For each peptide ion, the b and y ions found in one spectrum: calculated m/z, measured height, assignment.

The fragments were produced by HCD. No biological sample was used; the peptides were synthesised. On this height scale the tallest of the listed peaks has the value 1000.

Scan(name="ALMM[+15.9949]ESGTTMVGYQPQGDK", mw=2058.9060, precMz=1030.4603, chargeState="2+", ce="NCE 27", msms=[
    (544.27, 1000, "y5"),
    (892.42, 660, "y8"),
    (991.48, 374, "y9"),
    (1468.67, 222, "y14"),
    (1122.52, 166, "y10"),
    (1223.57, 165, "y11"),
    (319.16, 150, "y3"),
    (672.33, 126, "y6"),
    (1381.64, 110, "y13"),
    (316.17, 105, "b3"),
    (1168.50, 105, "b11"),
    (592.25, 89, "b5"),
    (1597.72, 74, "y15"),
    (185.13, 44, "b2")
])

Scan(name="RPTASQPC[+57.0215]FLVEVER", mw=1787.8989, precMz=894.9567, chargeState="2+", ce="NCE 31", msms=[
    (175.12, 1000, "y1"),
    (403.23, 430, "y3"),
    (1386.68, 303, "b12"),
    (1614.79, 281, "b14"),
    (1632.81, 245, "y14"),
    (641.34, 217, "b6"),
    (1148.58, 209, "y9"),
    (579.79, 199, "b10++"),
    (1257.64, 134, "b11"),
    (523.25, 132, "b9++"),
    (1158.57, 117, "b10"),
    (1045.49, 111, "b9"),
    (629.32, 86, "b11++"),
    (254.16, 72, "b2"),
    (898.42, 71, "b8"),
    (693.85, 70, "b12++"),
    (532.27, 59, "y4"),
    (1363.67, 54, "y11"),
    (816.91, 49, "y14++"),
    (304.16, 46, "y2"),
    (513.28, 46, "b5"),
    (1535.75, 43, "y13"),
    (449.71, 43, "b8++"),
    (1276.64, 42, "y10"),
    (631.34, 42, "y5"),
    (1434.70, 35, "y12"),
    (744.43, 34, "y6"),
    (1485.75, 33, "b13"),
    (1051.52, 29, "y8"),
    (574.79, 27, "y9++"),
    (355.21, 26, "b3")
])

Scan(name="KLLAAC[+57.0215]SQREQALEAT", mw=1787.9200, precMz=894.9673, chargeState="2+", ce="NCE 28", msms=[
    (799.92, 1000, "b14++"),
    (835.44, 718, "b15++"),
    (735.40, 528, "b13++"),
    (678.86, 463, "b12++"),
    (643.34, 164, "b11++"),
    (355.27, 129, "b3"),
    (426.31, 123, "b4"),
    (1292.59, 120, "y11"),
    (497.34, 103, "b5"),
    (1363.63, 99, "y12"),
    (1132.56, 81, "y10"),
    (1434.66, 77, "y13"),
    (242.19, 76, "b2"),
    (657.38, 51, "b6"),
    (1285.67, 50, "b11"),
    (917.47, 40, "y8"),
    (1045.53, 36, "y9"),
    (191.10, 34, "y2"),
    (1157.61, 33, "b10"),
    (1547.75, 29, "y14"),
    (872.47, 27, "b8"),
    (120.07, 27, "y1"),
    (579.31, 26, "b10++"),
    (1028.57, 25, "b9"),
    (1356.71, 24, "b12"),
    (744.41, 24, "b7"),
    (1469.79, 20, "b13"),
    (433.23, 20, "y4"),
    (320.15, 20, "y3"),
    (504.27, 12, "y5"),
    (632.33, 11, "y6"),
    (774.38, 7, "y14++")
])

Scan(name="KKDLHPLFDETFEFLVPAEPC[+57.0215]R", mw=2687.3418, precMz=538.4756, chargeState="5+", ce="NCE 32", msms=[
    (432.20, 1000, "y3"),
    (729.33, 859, "y6"),
    (365.17, 526, "y6++"),
    (800.90, 406, "b13++"),
    (216.60, 321, "y3++"),
    (662.85, 316, "b11++"),
    (612.32, 303, "b10++"),
    (874.44, 272, "b14++"),
    (547.80, 250, "b9++"),
    (175.12, 227, "y1"),
    (129.10, 224, "b2++"),
    (632.28, 208, "y5"),
    (561.24, 186, "y4"),
    (736.38, 173, "b12++"),
    (622.37, 169, "b5"),
    (930.98, 114, "b15++"),
    (335.15, 102, "y2"),
    (828.40, 74, "y7"),
    (980.51, 49, "b16++"),
    (416.76, 48, "b7++"),
    (414.71, 40, "y7++"),
    (490.29, 36, "b8++"),
    (941.49, 27, "y8"),
    (832.50, 23, "b7"),
    (257.20, 20, "b2"),
    (442.23, 14, "b11+++")
])